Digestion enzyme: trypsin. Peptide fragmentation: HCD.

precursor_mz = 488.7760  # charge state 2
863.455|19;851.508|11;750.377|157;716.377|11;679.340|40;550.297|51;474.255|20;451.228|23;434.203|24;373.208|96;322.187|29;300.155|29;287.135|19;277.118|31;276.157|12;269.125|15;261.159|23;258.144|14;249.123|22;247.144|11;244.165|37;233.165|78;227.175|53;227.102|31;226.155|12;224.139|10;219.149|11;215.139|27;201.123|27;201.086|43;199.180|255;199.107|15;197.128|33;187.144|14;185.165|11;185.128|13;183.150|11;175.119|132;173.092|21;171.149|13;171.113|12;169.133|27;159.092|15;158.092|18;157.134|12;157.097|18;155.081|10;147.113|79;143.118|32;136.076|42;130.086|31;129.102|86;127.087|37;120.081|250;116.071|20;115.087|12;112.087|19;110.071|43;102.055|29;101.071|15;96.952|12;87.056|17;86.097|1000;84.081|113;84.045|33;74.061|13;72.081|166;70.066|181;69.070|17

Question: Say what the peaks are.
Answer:
Imm-V 72.081
Imm-E-H2O 84.045
Imm-L/I 86.097
Imm-E 102.055
Imm-R-NH3 112.087
Imm-F 120.081
internal-IA-CO 157.134
y1-NH3 158.092
internal-AE-CO 173.092
y1 175.119
internal-IA 185.128
a2 199.180
internal-AE 201.086
internal-VF-CO 219.149
b2 227.175
internal-VF 247.144
internal-FE-CO 249.123
internal-FE 277.118
y2-NH3 287.135
internal-AEV 300.155
y3-NH3 434.203
y3 451.228
y4 550.297
y5 679.340
y6 750.377
y7 863.455

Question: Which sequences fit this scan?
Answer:
1. LIAEVFER, secure

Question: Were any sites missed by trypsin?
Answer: No, none.

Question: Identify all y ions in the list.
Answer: y1, y3, y4, y5, y6 and y7.

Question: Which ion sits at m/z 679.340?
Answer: The peak at m/z 679.340 is assigned to y5, which represents the last 5 residues (EVFER), charge 1+.